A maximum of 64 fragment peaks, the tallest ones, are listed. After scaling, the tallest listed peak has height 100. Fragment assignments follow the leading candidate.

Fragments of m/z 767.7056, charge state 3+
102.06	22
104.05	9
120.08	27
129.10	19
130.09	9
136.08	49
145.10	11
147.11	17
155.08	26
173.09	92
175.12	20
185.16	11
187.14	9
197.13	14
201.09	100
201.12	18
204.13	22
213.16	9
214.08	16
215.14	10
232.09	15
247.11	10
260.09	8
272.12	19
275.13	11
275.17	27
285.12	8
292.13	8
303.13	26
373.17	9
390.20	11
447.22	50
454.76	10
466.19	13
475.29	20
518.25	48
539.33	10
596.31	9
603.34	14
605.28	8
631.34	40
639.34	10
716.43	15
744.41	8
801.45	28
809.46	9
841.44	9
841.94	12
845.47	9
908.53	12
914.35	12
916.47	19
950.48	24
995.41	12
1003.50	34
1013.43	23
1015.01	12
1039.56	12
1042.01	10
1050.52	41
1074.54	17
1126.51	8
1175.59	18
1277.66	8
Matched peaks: 147.11: y1; 390.20: y3; 447.22: y4; 518.25: y5; 631.34: y6; 801.45: y8; 916.47: y9; 1003.50: y10; 1074.54: y11; 1175.59: y12; 232.09: b3; 303.13: b4; 466.19: b5; 1013.43: b12; 1126.51: b13; 129.10: y1-H2O; 130.09: y1-NH3; 373.17: y3-NH3; 214.08: b3-H2O; 285.12: b4-H2O; 275.13: a4; 260.09: internal SDG; 292.13: internal GAY; 102.06: imm. E; 136.08: imm. Y
Suggested sequence: SSGAYGGGYGGVLTASDGLLAGNEK
Confidence: confident
PTMs: none
Matched intensity: 42%
Protein match: Keratin, type I cytoskeletal 19 (KRT19, P08727)
Observed mass: 2300.095 Da
Residues the ladder does not order: S1-G3, G6-V12, G18-L19, N23-E24

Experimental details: Source species: Homo sapiens. Sample details: material: colorectal tissue, microdissected cells (FFPE); clinical group: cancer. The peptide ions were fragmented by HCD.